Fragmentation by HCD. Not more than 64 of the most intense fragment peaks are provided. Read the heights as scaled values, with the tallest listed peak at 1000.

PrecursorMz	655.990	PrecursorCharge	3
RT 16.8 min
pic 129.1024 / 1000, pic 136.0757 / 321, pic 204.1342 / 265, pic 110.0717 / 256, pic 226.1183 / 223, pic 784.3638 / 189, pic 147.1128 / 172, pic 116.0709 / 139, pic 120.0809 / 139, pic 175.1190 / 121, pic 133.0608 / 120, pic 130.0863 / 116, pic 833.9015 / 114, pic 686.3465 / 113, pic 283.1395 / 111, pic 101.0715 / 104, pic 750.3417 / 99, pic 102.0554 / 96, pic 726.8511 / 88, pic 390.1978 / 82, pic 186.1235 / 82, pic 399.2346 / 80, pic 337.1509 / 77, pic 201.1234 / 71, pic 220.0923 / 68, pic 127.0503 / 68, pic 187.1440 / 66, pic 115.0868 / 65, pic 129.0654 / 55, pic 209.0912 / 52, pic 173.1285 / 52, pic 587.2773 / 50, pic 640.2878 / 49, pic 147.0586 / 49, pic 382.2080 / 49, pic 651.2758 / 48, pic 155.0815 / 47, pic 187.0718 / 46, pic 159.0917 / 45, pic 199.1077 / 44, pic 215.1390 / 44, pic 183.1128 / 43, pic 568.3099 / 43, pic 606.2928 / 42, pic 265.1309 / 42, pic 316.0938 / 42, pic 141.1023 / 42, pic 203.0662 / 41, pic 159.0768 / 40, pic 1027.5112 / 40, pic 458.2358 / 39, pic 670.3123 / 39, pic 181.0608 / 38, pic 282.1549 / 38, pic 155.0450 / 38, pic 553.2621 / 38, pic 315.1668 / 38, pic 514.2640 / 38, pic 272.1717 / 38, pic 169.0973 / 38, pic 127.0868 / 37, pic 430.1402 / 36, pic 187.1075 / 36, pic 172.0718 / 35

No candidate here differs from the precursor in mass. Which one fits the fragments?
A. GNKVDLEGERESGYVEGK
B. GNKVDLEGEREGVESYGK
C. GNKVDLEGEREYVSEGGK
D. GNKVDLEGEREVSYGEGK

GNKVDLEGEREVSYGEGK, labeled D.

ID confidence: confident, 99%
Peak labels:
immonium E	102.0554
y1-H2O	129.1024
y1-NH3	130.0863
immonium Y	136.0757
y1	147.1128
b2-NH3	155.0450
b2	172.0718
y2-H2O	186.1235
y2-NH3	187.1075
y2	204.1342
a3	272.1717
b3-H2O	282.1549
b3-NH3	283.1395
y3-H2O	315.1668
b4-NH3	382.2080
y4	390.1978
b4	399.2346
b5	514.2640
y5	553.2621
y6	640.2878
y12++	670.3123
y13++	726.8511
y14++	784.3638
y15++	833.9015